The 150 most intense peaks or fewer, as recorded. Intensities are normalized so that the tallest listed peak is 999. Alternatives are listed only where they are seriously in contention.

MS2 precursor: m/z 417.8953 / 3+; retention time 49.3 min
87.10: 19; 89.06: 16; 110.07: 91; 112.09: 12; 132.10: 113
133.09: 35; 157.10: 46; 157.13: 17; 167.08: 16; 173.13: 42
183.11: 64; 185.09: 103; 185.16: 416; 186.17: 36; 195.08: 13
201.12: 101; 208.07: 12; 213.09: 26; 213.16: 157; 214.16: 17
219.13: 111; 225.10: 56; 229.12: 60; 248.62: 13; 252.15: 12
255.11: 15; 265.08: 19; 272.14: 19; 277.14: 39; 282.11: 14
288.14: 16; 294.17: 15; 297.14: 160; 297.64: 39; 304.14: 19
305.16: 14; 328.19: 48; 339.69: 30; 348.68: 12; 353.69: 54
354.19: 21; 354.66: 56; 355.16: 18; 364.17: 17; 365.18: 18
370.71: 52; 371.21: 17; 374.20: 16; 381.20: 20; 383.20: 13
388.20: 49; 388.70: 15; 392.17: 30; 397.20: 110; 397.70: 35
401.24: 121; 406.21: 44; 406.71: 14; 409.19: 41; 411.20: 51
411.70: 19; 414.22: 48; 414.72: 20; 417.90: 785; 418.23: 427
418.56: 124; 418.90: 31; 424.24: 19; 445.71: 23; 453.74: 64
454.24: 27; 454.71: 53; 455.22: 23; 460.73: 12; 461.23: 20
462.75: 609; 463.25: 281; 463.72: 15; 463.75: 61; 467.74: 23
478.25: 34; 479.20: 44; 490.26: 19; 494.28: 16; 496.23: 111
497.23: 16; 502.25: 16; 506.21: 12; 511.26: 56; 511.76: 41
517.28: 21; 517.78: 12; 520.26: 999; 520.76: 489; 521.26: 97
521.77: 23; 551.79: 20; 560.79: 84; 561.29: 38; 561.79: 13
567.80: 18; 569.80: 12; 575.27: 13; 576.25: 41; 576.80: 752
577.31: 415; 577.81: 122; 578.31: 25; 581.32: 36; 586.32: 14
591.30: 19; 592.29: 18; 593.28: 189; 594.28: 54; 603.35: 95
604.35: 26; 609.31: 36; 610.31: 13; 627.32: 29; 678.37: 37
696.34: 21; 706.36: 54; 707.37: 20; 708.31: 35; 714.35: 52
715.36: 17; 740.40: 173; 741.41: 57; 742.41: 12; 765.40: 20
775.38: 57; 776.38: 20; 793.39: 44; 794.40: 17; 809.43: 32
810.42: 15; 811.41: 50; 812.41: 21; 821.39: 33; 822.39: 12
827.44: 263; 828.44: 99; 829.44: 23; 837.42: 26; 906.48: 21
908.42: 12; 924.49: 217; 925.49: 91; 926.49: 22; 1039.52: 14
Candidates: {"VLDPSHRDISL": 0.99}
Share of listed intensity explained: 80% | Backbone bonds with an ion: 9 of 10 | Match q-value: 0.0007 | Observed mass: 1250.664 Da | Residues whose order the peaks leave open: R7-D8
Identified fragments:
y(9) 2+ 520.26
precursor 3+ 417.90
y(10) 2+ 576.80
y(8) 2+ 462.75
y(9) 2+ iso1 520.76
precursor 3+ iso1 418.23
a(2) 185.16
y(10) 2+ iso1 577.31
y(8) 2+ iso1 463.25
y(7) 827.44
y(8) 924.49
internal PSHRD 593.28
y(6) 740.40
b(2) 213.16
precursor 3+ iso2 418.56
y(10) 2+ iso2 577.81
y(1) 132.10
internal SHRD 496.23
y(2) 219.13
internal PS 185.09
y(2)-H2O 201.12
y(7) iso1 828.44
y(9) 2+ iso2 521.26
y(5) 603.35
imm H 110.07
y(8) iso1 925.49
b(10) 2+ 560.79
y(8)-H2O 2+ 453.74
y(8) 2+ iso2 463.75
internal LD 229.12
y(6) iso1 741.41
y(9)-H2O 2+ 511.26
internal SH 225.10
internal PSHRDI 706.36
internal PSHRD iso1 594.28
y(6) 2+ 370.71
b(3) 328.19
y(7) 2+ 414.22
internal PS-CO 157.10
y(9)-H2O 2+ iso1 511.76
internal HRD 409.19
b(10) 2+ iso1 561.29
a(2) iso1 186.17
internal PSHR 478.25
y(7)-H2O 809.43
precursor 3+ iso3 418.90
y(8)-H2O 2+ iso1 454.24
internal DP 213.09
y(5) iso1 604.35
y(10) 2+ iso3 578.31
y(9) 2+ iso3 521.77
y(7) iso2 829.44
y(8) iso2 926.49
y(8)-H2O 906.48
b(9) 2+ 517.28
y(7) 2+ iso1 414.72
b(10)-H2O 2+ 551.79
internal PSHRDI iso1 707.37
internal SHR 381.20
internal RD 272.14
y(10)-H2O 2+ 567.80
b(2) iso1 214.16
y(6) 2+ iso1 371.21
internal SHRD iso1 497.23
internal PS-H2O 167.08
y(7)-H2O iso1 810.42
internal HR 294.17
y(5)-NH3 586.32
y(9) 1039.52
b(10) 2+ iso2 561.79
b(8) 2+ 460.73
y(6) iso2 742.41
b(9) 2+ iso1 517.78
imm R-NH3 112.09

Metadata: The sample analysed here came from Homo sapiens. Conditions of this sample: run type: fraction series; strain: SK-N-MC expressing HLA-A*02:01; material: cells; health: Ewing sarcoma; treatment: interferon gamma; dose: 100 IU/mL; time: 24 h; extract: HLA class I peptides (bb7.2 immunoprecipitation); fraction: 8. Sample preparation did not include digestion with a protease. Instrument and fragmentation method: Orbitrap Fusion, HCD.